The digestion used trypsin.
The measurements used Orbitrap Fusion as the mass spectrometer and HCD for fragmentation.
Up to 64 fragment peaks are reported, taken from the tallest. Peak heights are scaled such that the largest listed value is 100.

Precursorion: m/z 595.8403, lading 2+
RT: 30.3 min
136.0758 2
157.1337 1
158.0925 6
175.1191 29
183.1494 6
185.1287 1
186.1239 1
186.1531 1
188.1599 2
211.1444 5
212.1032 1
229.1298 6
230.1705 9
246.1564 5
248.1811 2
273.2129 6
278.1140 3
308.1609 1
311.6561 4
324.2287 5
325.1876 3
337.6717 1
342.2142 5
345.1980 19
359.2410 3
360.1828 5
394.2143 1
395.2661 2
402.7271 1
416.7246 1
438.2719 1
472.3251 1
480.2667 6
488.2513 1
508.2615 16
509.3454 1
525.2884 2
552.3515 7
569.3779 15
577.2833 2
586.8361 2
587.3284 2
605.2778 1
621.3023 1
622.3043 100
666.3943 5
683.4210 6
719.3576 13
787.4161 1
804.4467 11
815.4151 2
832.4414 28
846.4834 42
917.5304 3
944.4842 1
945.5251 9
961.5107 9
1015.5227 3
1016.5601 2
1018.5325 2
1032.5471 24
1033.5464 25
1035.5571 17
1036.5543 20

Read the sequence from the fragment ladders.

Neutral mass 1189.666 Da (precursor m/z 595.8403, 2+).

y series, C-terminal end first, starting from the mass of water plus a proton (19.018):
y1 175.1191: +156.1013 = R
y2 246.1564: +71.0373 = A
y3 359.2410: +113.0846 = L/I
y4 472.3251: +113.0841 = L/I
y5 569.3779: +97.0528 = P
y6 683.4210: +114.0431 = N
y7 846.4834: +163.0624 = Y
Taking the last y ion from MH+ leaves 344.19 = D with the terminal +229.16

b ions read from the N-terminal end; the starting point is a proton (1.007):
b1 345.1980: +344.1907 = D with the terminal +229.16
b2 508.2615: +163.0635 = Y
b3 622.3043: +114.0428 = N
b4 719.3576: +97.0533 = P
b5 832.4414: +113.0838 = L/I
b6 945.5251: +113.0837 = L/I
b7 1016.5601: +71.0350 = A
Gap from the last b ion to MH+ - H2O: 156.10 = R

Peptide matched to the spectrum: [+229.1629]-DYNPLLAR, computed mass 1189.666 Da. These steps cannot tell L from I.

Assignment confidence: 99%
Labelled peaks: 136.0758 immonium Y, 157.1337 internal LA-CO, 158.0925 y1-NH3+, 175.1191 y1+, 183.1494 internal PL-CO, 185.1287 internal LA, 211.1444 internal PL, 212.1032 internal NP, 229.1298 y2-NH3+, 230.1705 cleaved tag, 246.1564 y2+, 278.1140 internal YN, 324.2287 internal PLL, 325.1876 internal NPL, 342.2142 y6++, 345.1980 b1+, 359.2410 y3+, 395.2661 internal PLLA, 438.2719 internal NPLL, 472.3251 y4+, 480.2667 a2+, 488.2513 internal YNPL, 508.2615 b2+, 552.3515 y5-NH3+, 569.3779 y5+, 586.8361 precursor-H2O++, 587.3284 precursor-NH3++, 605.2778 b3-NH3+, 622.3043 b3+, 666.3943 y6-NH3+, 683.4210 y6+, 719.3576 b4+, 804.4467 a5+, 815.4151 b5-NH3+, 832.4414 b5+, 846.4834 y7+, 917.5304 a6+, 945.5251 b6+, 1016.5601 b7+